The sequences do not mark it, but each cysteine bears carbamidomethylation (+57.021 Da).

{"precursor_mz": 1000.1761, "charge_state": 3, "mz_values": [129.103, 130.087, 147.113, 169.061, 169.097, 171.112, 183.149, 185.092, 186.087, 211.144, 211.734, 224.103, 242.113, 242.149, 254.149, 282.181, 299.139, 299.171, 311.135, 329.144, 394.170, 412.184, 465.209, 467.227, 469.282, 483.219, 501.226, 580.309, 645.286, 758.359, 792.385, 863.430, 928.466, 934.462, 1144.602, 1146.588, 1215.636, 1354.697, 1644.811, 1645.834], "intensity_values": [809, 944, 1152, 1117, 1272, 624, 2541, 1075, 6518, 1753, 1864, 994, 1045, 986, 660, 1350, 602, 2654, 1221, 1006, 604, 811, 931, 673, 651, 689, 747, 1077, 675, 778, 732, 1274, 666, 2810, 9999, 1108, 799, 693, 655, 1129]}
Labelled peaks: 147.113 [y1 +K], 792.385 [y6], 863.430 [y7 +A], 934.462 [y8 +A], 1144.602 [y10 +PL], 1215.636 [y11 +A], 1644.811 [y16], 186.087 [b2 +GQ], 299.171 [b3 +L], 1354.697 [b14], 129.103 [y1-18], 130.087 [y1-17], 169.061 [b2-17], 467.227 [b5-17], 580.309 [b6-17], 169.097 [AP internal], 171.112 [GL internal], 183.149 [PL-28 internal], 185.092 [PS internal], 211.144 [PL internal], 224.103 [PSG-18 internal], 242.113 [PSG internal], 242.149 [QL internal], 282.181 [APL internal], 311.135 [QEA-18 internal], 329.144 [QEA internal]
First choice: GQLQGLIDSAVSNAPSGSTAPLAAW[Dioxidation]QEAVK (prob. 0.35)
Precursor neutral mass: 2997.506 Da

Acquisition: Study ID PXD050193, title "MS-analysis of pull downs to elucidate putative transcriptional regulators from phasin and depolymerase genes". The sample analysed here came from Cupriavidus necator H16. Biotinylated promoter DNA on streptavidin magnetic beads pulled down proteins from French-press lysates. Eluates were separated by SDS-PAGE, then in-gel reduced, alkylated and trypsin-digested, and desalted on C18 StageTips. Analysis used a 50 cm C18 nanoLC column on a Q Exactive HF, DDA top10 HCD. Conditions of this sample: strain: Re2058/pCB113 (derived from H16); material: promoter pull-down eluate from crude protein extract; medium: mineral salts medium with canola oil and urea; treatment: promoter DNA pull-down. Peptides were generated by digestion with trypsin. Acquisition was done on Q Exactive HF. Where isotope peaks gave a fragment's charge, it was converted to its singly charged m/z.